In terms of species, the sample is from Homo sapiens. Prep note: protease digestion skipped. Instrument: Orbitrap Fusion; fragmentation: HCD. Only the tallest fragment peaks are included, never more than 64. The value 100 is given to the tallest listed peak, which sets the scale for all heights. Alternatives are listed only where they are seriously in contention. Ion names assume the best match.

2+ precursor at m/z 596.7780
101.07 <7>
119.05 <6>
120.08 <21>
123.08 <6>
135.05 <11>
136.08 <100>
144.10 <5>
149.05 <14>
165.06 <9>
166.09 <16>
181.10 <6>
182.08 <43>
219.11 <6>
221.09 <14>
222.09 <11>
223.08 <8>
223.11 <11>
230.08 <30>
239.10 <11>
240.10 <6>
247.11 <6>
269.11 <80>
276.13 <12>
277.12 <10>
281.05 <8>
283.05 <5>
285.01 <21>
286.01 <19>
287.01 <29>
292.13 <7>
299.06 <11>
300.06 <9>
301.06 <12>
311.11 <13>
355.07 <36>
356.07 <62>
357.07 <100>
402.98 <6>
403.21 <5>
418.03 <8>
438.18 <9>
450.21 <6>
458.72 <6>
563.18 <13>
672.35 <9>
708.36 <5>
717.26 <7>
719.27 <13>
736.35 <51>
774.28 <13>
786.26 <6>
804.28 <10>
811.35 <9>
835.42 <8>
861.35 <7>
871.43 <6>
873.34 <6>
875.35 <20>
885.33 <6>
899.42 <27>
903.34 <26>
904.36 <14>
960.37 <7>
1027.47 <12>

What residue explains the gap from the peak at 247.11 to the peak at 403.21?
The gap is 156.10, which matches arginine (R), residue mass 156.10.

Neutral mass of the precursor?
The calculation (m/z − 1.00728) × 2 returns 1191.541 Da.

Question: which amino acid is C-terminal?
F (phenylalanine).

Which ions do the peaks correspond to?
166.09 y_1
247.11 b_2
403.21 b_3
736.35 b_6
899.42 b_7
450.21 b_7(2+)
1027.47 b_8
276.13 y_2-18
277.12 y_2-17
672.35 b_6-64
835.42 b_7-64
219.11 a_2
101.07 Q immonium
120.08 F immonium
136.08 Y immonium

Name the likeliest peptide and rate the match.
M(ox)VRFGEYQF, high, 98%

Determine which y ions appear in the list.
y1.

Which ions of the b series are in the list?
b2, b3, b6, b7 and b8.

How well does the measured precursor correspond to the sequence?
The error is +2.7 ppm relative to the theoretical m/z of 596.7764.